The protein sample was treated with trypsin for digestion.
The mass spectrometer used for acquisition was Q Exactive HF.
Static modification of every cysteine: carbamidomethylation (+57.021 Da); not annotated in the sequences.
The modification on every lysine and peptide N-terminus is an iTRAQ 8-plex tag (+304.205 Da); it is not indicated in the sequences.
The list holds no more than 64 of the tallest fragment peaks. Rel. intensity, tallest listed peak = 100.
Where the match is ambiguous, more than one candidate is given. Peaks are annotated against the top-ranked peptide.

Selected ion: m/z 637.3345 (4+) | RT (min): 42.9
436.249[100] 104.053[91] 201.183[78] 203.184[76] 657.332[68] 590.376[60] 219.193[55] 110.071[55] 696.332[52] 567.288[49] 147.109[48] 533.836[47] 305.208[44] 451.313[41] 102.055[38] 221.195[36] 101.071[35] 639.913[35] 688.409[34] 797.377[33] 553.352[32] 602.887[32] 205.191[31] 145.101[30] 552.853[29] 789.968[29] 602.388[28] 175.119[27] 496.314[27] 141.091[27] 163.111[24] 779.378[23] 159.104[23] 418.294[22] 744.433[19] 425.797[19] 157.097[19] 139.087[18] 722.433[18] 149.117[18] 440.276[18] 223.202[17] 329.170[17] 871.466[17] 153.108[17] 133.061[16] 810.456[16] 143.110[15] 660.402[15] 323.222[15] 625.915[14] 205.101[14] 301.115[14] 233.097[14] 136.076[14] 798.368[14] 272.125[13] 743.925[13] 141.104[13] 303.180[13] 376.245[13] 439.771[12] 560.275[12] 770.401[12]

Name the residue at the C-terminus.
K, lysine.

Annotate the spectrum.
101.071 = imm. Q, 102.055 = imm. E, 104.053 = imm. M, 272.125 = int GDV, 301.115 = int DQG, 436.249 = b1, 439.771 = y5++, 440.276 = y9+++, 451.313 = y1, 496.314 = y6++, 552.853 = y7++, 553.352 = y7++ isotope, 567.288 = b2, 602.388 = y8++, 602.887 = y8++ isotope, 688.409 = y10++, 696.332 = b3, 722.433 = y4, 743.925 = y11-NH3++, 744.433 = y11-NH3++ isotope, 779.378 = b4-H2O, 797.377 = b4

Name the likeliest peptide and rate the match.
MMETMDQGDVIIRPSSK 99%

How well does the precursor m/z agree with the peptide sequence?
Calculated m/z 637.3364 implies an error of -2.9 ppm.

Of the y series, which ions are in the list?
y1, y4, y5, y6, y7, y8, y9 and y10.

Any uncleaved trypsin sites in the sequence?
The peptide contains none.

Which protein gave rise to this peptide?
Transcription elongation factor SPT6 (SUPT6H, A0A452G172), residues 1346 to 1362 (other genes whose proteins hold it: 4).